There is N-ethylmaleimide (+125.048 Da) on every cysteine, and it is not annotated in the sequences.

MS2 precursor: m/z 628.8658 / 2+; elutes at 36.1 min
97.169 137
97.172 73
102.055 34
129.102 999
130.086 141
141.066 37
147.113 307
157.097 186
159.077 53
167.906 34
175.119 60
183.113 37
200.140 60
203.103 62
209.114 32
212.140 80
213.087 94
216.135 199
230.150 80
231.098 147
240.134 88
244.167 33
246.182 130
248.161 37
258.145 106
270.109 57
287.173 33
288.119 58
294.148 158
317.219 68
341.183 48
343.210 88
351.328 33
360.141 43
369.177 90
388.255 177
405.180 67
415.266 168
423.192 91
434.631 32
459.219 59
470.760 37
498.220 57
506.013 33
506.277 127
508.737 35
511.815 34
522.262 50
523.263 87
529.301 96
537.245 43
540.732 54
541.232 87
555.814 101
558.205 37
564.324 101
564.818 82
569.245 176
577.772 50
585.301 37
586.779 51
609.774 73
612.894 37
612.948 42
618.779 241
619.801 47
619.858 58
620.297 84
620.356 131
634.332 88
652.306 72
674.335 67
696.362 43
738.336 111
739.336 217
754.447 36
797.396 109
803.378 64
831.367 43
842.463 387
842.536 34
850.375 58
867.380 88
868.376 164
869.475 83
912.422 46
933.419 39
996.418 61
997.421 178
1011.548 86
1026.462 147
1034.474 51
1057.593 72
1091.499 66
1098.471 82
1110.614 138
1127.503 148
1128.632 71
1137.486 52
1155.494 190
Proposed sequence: KASKPEIDAAVK
Confidence: high, 99%
Modifications: none
Molecular formula: C55H97N15O18
Calculated mass: 1255.7136 Da
Share of listed intensity explained: 38%
Observed mass: 1255.717 Da
Order not shown by the fragments: P5-I7
Matched peaks:
y1-H2O	129.10
y8	842.46
y1	147.11
y4	388.26
b4	415.27
y1-NH3	130.09
b11	1110.61
precursor-NH3++	620.36
y2	246.18
b10++	506.28
b11++	555.81
y10++	529.30
b10	1011.55
b8	869.48
y11++	564.82
y10	1057.59
y11	1128.63
y3	317.22
b2	200.14
precursor-H2O++	619.86
b9++	470.76
b2-NH3	183.11
b7	754.45
immonium E	102.06
b3	287.17
Probable co-eluting peptide: VGTEESEVEM[+15.9949]K (2+, m/z 627.28): b2 157.10, b3 258.15, y2 294.15, y3 423.19, y4 522.26, y6 738.34, y7 867.38, y8 996.42

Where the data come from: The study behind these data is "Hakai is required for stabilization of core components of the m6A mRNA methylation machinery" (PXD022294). The sample was prepared from Drosophila melanogaster. Conditions of this sample: strain: S2R+; material: cells; genotype: control knockdown (lacZ dsRNA). The protease here was trypsin. The fragmentation method was HCD, and the measurements were made on Q Exactive Plus.